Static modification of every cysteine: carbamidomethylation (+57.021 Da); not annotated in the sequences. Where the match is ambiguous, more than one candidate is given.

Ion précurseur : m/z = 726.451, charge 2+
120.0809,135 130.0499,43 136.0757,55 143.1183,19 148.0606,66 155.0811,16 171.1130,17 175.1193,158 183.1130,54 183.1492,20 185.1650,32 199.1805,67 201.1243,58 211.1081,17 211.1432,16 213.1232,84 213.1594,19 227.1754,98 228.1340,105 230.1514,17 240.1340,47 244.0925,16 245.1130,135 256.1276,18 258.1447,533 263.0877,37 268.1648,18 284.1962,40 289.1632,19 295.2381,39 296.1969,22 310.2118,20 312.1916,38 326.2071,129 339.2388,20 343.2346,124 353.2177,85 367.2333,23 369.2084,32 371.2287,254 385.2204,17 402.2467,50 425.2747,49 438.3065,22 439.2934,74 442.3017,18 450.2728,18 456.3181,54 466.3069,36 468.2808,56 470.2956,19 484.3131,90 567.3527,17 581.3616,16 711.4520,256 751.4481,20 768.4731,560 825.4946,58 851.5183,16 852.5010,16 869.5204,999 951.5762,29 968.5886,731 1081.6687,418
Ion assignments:
- y_1, 175.1193
- y_2, 289.1632
- y_3, 402.2467
- y_6, 711.4520
- y_7, 768.4731
- y_8, 869.5204
- y_9, 968.5886
- y_10, 1081.6687
- b_3, 258.1447
- b_4, 371.2287
- b_5, 484.3131
- y_3-NH3, 385.2204
- y_7-NH3, 751.4481
- y_8-NH3, 852.5010
- b_3-H2O, 240.1340
- b_4-H2O, 353.2177
- b_5-H2O, 466.3069
- a_3, 230.1514
- a_4, 343.2346
- a_5, 456.3181
- internal-GL-CO, 143.1183
- internal-GP, 155.0811
- internal-GL, 171.1130
- internal-VT-H2O, 183.1130
- internal-PL-CO, 183.1492
- internal-LV-CO, 185.1650
- internal-LL-CO, 199.1805
- internal-VT, 201.1243
- internal-PL, 211.1432
- internal-LV, 213.1594
- internal-LL, 227.1754
- internal-IN, 228.1340
- internal-TGP, 256.1276
- internal-GPL, 268.1648
- internal-GLL, 284.1962
- internal-PLV, 310.2118
- internal-GPLV, 367.2333
Putative IDs:
1) SGLLLVTGPLVINR, probability 0.99
PTMs: none
Share of listed intensity explained: 80%
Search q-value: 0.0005
Source protein: Large ribosomal subunit protein eL6 (Rpl6, P47911)
Protein's organism: Mus musculus
Residues the ladder does not order: S1-L3, P9-V11

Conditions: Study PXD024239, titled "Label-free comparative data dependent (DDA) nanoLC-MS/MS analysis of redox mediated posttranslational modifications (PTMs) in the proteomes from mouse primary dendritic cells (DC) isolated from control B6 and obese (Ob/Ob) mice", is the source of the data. Sampled organism(s): Mus musculus. The enzyme used for digestion was trypsin. The instrument in this experiment was Q Exactive HF.